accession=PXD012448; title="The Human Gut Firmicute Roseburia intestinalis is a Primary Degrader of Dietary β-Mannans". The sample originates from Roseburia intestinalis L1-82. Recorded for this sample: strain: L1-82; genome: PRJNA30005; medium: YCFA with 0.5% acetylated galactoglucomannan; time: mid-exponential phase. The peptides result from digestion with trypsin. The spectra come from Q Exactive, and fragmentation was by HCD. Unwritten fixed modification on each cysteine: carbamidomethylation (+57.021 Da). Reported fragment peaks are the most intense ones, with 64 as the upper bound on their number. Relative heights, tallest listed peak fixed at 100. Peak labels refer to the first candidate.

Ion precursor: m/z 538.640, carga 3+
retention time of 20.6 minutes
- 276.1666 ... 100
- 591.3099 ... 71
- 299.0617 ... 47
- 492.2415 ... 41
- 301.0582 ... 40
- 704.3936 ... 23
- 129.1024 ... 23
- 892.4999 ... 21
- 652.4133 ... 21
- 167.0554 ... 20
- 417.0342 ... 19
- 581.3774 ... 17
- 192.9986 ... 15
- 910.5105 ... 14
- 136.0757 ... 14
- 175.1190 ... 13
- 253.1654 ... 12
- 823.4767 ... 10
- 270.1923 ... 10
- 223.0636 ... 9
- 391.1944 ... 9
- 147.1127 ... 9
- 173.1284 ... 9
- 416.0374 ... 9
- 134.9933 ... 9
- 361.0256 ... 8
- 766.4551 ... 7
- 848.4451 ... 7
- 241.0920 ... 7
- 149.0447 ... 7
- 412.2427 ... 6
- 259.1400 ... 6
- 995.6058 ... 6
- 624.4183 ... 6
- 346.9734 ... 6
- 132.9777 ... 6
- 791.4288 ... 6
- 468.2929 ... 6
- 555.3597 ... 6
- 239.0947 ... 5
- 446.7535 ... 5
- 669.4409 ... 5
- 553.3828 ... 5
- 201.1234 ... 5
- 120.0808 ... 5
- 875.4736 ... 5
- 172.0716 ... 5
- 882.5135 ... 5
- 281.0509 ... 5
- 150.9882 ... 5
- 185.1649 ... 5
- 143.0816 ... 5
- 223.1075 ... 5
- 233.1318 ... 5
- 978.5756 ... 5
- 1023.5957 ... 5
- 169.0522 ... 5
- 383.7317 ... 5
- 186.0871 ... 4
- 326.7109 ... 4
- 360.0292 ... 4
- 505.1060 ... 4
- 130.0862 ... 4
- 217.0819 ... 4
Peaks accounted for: 276.1666 is y2, 591.3099 is y5, 492.2415 is y4, 704.3936 is y6, 892.4999 is b9-H2O, 652.4133 is b6, 581.3774 is b5, 910.5105 is b9, 175.1190 is y1, 253.1654 is b2-NH3, 823.4767 is b8, 270.1923 is b2, 391.1944 is y3, 173.1284 is internal SI-CO, 766.4551 is b7, 848.4451 is y8, 412.2427 is b8 2+, 259.1400 is y2-NH3, 995.6058 is a10, 624.4183 is a6, 791.4288 is y7, 468.2929 is b4, 446.7535 is b9-H2O 2+, 553.3828 is a5, 201.1234 is internal SI, 172.0716 is internal NG, 882.5135 is a9, 1023.5957 is b10, 383.7317 is b7 2+, 186.0871 is internal AN, 326.7109 is b6 2+, 217.0819 is internal TD
Putative peptide: IRPTLANGSIVTDTR
How sure: 0.99
Modifications: none
Chemical formula: C68H120N22O23
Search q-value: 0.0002
Order not shown by the fragments: I1-R2, P3-T4